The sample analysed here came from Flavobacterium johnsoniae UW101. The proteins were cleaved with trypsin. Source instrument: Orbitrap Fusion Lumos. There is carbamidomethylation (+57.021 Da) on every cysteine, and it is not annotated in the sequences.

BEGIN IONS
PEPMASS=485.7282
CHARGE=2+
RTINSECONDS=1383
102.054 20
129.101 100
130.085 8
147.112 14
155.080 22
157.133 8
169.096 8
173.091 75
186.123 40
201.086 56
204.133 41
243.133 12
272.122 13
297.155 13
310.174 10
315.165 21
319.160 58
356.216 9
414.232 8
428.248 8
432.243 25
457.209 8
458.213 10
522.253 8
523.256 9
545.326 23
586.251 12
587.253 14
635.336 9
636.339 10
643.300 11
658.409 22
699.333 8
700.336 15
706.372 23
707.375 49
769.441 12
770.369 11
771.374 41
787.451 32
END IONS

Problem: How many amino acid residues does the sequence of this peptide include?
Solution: 8 residues.

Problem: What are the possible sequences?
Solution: {"AEALEM(ox)YK": "almost certain"}

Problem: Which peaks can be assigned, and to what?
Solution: 102.054 is imm E | 129.101 is y1-H2O | 130.085 is y1-NH3 | 147.112 is y1 | 173.091 is a2 | 201.086 is b2 | 272.122 is b3 | 310.174 is y2 | 457.209 is y3 | 522.253 is y4-CH4SO | 586.251 is y4 | 635.336 is y5-CH4SO | 699.333 is y5 | 706.372 is y6-CH4SO | 770.369 is y6